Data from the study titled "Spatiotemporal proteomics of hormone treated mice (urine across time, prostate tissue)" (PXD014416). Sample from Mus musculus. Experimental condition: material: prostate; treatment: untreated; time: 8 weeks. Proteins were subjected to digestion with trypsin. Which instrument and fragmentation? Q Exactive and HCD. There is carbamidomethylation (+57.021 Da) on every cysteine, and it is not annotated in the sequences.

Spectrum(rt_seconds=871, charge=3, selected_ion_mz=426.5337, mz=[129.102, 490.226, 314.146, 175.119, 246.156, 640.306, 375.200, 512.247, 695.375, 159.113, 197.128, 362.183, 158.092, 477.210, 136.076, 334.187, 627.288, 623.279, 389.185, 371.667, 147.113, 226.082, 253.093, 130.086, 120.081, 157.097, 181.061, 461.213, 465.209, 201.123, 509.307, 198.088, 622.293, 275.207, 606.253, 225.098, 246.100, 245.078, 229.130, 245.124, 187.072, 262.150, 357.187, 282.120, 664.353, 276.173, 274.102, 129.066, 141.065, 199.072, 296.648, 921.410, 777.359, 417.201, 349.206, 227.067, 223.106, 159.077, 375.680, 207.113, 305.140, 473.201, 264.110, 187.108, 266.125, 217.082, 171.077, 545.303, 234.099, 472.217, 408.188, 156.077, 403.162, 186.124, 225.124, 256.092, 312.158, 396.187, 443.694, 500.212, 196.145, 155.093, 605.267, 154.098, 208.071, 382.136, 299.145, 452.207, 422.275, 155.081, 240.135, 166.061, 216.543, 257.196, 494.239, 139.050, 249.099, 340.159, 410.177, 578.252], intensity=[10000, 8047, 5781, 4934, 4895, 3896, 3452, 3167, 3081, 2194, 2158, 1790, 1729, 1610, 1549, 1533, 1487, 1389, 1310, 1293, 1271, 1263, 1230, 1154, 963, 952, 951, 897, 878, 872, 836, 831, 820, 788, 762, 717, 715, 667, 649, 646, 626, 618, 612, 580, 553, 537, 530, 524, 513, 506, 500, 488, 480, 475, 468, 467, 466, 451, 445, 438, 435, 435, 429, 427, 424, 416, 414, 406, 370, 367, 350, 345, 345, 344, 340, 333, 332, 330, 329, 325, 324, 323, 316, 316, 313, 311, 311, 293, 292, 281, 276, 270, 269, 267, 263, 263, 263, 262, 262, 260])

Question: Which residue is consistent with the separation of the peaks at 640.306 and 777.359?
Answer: The separation is 137.053, consistent with histidine (H) at residue mass 137.059.

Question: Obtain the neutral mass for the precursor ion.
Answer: 1276.579 Da. Working: subtract the proton mass 1.00728 from the m/z, then multiply by 3.

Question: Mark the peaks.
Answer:
y1: 175.119
y5: 640.306
y4: 512.247
y1-NH3: 158.092
imm Y: 136.076
y5-NH3: 623.279
y6(2+): 389.185
b2-H2O: 226.082
y8(2+): 461.213
y5-H2O: 622.293
y2-NH3: 245.124
y2: 262.150
internal-GSH: 282.120
y8: 921.410
y6: 777.359
b2-NH3: 227.067
internal-GSH-H2O: 264.110
y3-NH3: 408.188
b4-H2O: 396.187
b9-NH3(2+): 500.212
y8-H2O(2+): 452.207
y4-H2O: 494.239
internal-GSHQ: 410.177

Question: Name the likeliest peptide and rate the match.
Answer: QDIGSHQSYSR
ID confidence: confident, 99%